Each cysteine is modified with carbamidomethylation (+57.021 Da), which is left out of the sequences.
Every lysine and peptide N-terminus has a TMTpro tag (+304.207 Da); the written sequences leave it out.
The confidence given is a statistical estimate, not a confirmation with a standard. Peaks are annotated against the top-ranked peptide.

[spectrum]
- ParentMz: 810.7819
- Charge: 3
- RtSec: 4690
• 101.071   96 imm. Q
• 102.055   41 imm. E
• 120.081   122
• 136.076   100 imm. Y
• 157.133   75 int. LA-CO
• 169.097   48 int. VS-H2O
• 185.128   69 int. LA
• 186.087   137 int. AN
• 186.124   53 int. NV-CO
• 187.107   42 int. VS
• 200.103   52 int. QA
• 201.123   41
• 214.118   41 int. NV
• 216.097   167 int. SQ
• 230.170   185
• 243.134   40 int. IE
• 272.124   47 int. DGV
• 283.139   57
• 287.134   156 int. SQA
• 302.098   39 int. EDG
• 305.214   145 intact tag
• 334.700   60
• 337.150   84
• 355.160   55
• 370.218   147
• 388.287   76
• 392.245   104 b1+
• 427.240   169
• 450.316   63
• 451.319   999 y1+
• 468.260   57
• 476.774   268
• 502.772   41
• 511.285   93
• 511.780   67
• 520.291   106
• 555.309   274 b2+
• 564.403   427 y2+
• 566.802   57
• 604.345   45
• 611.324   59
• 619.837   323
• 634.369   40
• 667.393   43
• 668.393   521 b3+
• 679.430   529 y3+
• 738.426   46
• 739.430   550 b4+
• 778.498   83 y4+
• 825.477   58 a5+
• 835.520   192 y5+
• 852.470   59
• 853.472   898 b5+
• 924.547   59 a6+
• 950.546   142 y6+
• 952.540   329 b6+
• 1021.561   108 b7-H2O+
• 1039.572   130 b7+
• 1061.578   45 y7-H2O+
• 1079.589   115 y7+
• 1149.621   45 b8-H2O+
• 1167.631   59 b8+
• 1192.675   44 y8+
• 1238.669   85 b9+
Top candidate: SYLANVSQAIEDGVDIK
Conf.: almost certain
Mods: only the fixed ones; Error: -2.5 ppm; Share of listed intensity explained: 75%; Bond coverage: 16 of 16

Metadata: Sample source (organism): Arabidopsis thaliana. Enzyme: trypsin. Instrument: Q Exactive HF, HCD.